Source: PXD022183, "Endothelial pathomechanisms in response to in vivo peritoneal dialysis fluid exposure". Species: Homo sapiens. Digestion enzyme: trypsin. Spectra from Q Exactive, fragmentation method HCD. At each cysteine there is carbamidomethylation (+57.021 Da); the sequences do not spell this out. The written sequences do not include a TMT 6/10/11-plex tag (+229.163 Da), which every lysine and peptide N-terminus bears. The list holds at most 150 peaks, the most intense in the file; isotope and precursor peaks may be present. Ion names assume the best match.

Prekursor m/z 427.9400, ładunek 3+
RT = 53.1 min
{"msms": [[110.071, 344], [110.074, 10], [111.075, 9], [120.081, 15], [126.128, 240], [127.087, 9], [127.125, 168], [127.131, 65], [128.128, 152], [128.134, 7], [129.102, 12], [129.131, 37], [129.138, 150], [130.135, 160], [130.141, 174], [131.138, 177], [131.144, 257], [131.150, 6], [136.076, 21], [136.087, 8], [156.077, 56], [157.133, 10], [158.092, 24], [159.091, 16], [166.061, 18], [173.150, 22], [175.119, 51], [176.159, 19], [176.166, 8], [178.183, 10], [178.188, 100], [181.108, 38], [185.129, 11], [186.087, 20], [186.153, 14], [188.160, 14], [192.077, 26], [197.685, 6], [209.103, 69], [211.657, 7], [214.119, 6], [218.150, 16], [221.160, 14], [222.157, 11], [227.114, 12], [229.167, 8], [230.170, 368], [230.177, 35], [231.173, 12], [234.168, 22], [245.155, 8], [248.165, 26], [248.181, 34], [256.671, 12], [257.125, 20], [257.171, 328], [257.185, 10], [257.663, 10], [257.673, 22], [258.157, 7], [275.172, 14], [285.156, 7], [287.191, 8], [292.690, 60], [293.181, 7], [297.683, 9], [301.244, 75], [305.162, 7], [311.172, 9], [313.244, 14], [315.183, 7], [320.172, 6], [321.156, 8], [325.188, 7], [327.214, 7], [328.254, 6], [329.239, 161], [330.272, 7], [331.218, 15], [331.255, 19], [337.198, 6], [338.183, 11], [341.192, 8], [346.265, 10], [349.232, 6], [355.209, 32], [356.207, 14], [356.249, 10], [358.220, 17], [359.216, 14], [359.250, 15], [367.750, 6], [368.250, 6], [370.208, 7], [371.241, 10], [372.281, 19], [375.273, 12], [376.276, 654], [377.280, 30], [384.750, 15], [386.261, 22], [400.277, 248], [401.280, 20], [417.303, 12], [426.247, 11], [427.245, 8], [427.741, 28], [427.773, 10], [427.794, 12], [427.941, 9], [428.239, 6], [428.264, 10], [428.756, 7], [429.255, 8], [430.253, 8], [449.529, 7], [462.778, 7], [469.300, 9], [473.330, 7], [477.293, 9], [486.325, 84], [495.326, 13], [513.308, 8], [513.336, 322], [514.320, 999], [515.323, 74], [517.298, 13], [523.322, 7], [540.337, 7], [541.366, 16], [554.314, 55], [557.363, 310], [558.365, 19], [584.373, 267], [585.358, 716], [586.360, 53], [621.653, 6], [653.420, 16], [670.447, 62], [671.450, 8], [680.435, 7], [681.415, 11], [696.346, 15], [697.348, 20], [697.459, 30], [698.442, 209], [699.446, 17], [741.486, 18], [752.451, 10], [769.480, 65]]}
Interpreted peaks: 376.276: y1, 513.336: y2, 257.171: y2^2, 584.373: y3, 292.690: y3^2, 697.459: y4, 349.232: y4^2, 384.750: y5^2, 477.293: y7^2, 329.239: b1, 400.277: b2, 514.320: b3, 585.358: b4, 698.442: b5, 769.480: b6, 359.250: y1-NH3, 495.326: y2-H2O, 680.435: b5-H2O, 681.415: b5-NH3, 752.451: b6-NH3, 301.244: a1, 372.281: a2, 486.325: a3, 557.363: a4, 670.447: a5, 741.486: a6, 427.941: precursor^3, 157.133: internal-AL-CO, 158.092: internal-AN-CO, 181.108: internal-AH-CO, 185.129: internal-AL, 186.087: internal-AN, 209.103: internal-AH, 257.125: internal-ANA, 370.208: internal-ANAL, 110.071: immonium H, 230.170: whole tag, 126.128: reporter, 127.125: reporter, 127.131: reporter, 128.128: reporter, 128.134: reporter, 129.131: reporter, 129.138: reporter, 130.135: reporter, 130.141: reporter, 131.138: reporter, 131.144: reporter, 131.150: reporter, 111.075: immonium H 13C, 231.173: whole tag 13C, 257.673: y2^2 13C, 377.280: y1 13C, 401.280: b2 13C, 515.323: b3 13C, 558.365: a4 13C, 586.360: b4 13C, 671.450: a5 13C, 699.446: b5 13C
ID: VANALAHK - very strong
Elemental formula: C52[13C]8H102N14[15N]2O14; Precursor error: +0.9 ppm; Matched intensity: 85%; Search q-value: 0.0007